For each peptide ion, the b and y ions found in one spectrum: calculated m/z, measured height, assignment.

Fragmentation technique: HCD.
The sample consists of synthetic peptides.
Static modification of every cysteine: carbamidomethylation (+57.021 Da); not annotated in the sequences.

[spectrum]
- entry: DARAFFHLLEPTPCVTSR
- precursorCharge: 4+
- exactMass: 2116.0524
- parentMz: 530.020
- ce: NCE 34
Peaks
175.1190, 95 (y1)
182.1030, 17 (y3²⁺)
231.6372, 12 (y4²⁺)
262.1510, 55 (y2)
360.1789, 613 (y6²⁺)
363.1987, 375 (y3)
414.2096, 10 (b4)
423.2063, 632 (b7²⁺)
462.2671, 498 (y4)
466.9103, 31 (b12³⁺)
479.7483, 553 (b8²⁺)
499.2613, 11 (b13³⁺)
536.2903, 350 (b9²⁺)
561.2780, 37 (b5)
592.3030, 20 (y15³⁺)
600.8116, 999 (b10²⁺)
622.2977, 542 (y5)
649.3380, 121 (b11²⁺)
699.8619, 93 (b12²⁺)
708.3464, 181 (b6)
719.3505, 724 (y6)
820.3982, 11 (y7)
828.4036, 8 (b14²⁺)
845.4053, 156 (b7)
958.4894, 74 (b8)
1071.5735, 54 (b9)
1200.6160, 79 (b10)

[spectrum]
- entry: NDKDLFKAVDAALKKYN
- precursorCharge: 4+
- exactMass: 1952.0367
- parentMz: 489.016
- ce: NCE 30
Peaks
133.0608, 336 (y1)
230.0771, 159 (b2)
296.1241, 166 (y2)
333.2027, 204 (y5²⁺)
358.1721, 51 (b3)
368.7213, 93 (y6²⁺)
404.2398, 834 (y7²⁺)
407.5714, 125 (y11³⁺)
424.2191, 170 (y3)
431.2269, 46 (b7²⁺)
456.5942, 80 (y12³⁺)
461.7533, 147 (y8²⁺)
473.1991, 340 (b4)
494.2889, 291 (y13³⁺)
511.2875, 157 (y9²⁺)
516.2797, 58 (b9²⁺)
532.6312, 108 (y14³⁺)
546.8060, 644 (y10²⁺)
552.3140, 460 (y4)
553.3139, 164 (b15³⁺)
573.7931, 428 (b10²⁺)
575.3296, 554 (y15³⁺)
586.2831, 316 (b5)
607.6683, 166 (b16³⁺)
609.3117, 141 (b11²⁺)
610.8535, 374 (y11²⁺)
613.6719, 999 (y16³⁺)
644.8303, 97 (b12²⁺)
665.3981, 221 (y5)
684.3877, 196 (y12²⁺)
733.3515, 221 (b6)
736.4352, 107 (y6)
740.9297, 73 (y13²⁺)
798.4432, 109 (y14²⁺)
807.4723, 53 (y7)
922.4993, 69 (y8)

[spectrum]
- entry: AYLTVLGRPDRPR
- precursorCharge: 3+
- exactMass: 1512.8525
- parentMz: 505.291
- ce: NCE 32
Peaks
175.1190, 33 (y1)
214.6400, 21 (y3²⁺)
235.1077, 330 (b2)
272.1717, 52 (y2)
320.6799, 8 (y5²⁺)
348.1918, 36 (b3)
398.7305, 5 (y6²⁺)
428.2728, 100 (y3)
449.2395, 19 (b4)
483.7832, 181 (y8²⁺)
533.3174, 264 (y9²⁺)
583.8412, 942 (y10²⁺)
640.3833, 999 (y11²⁺)
661.3920, 3 (b6)
670.3777, 5 (b12²⁺)
721.9150, 112 (y12²⁺)
966.5591, 5 (y8)
1086.5942, 6 (b10)

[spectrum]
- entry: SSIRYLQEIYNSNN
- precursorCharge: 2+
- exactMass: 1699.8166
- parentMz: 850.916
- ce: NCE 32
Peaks
133.0608, 221 (y1)
175.0713, 31 (b2)
247.1037, 175 (y2)
334.1357, 137 (y3)
424.7349, 43 (b7²⁺)
444.2565, 130 (b4)
448.1786, 62 (y4)
489.2562, 166 (b8²⁺)
545.7982, 38 (b9²⁺)
607.3198, 61 (b5)
611.2420, 57 (y5)
720.4039, 198 (b6)
727.8674, 23 (b12²⁺)
848.4625, 293 (b7)
977.5051, 999 (b8)
1090.5891, 681 (b9)
1253.6525, 363 (b10)
1367.6954, 217 (b11)
1454.7274, 58 (b12)

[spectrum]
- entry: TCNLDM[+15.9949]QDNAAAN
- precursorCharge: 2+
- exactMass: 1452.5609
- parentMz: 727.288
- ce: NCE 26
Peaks
133.0608, 999 (y1)
204.0979, 995 (y2)
262.0856, 323 (b2)
275.1350, 157 (y3)
376.1285, 196 (b3)
489.2126, 293 (b4)
604.2396, 181 (b5)
994.3605, 132 (b8)
1179.4406, 490 (b10)
1250.4777, 351 (b11)

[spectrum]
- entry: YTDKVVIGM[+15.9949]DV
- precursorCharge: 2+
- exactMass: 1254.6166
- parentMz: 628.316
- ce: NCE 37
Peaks
118.0863, 249 (y1)
233.1132, 648 (y2)
265.1183, 301 (b2)
380.1452, 325 (b3)
380.1486, 325 (y3)
437.1701, 129 (y4)
508.2402, 351 (b4)
550.2542, 110 (y5)
607.3086, 999 (b5)
706.3770, 683 (b6)
819.4611, 173 (b7)
876.4825, 221 (b8)
876.4859, 221 (y8)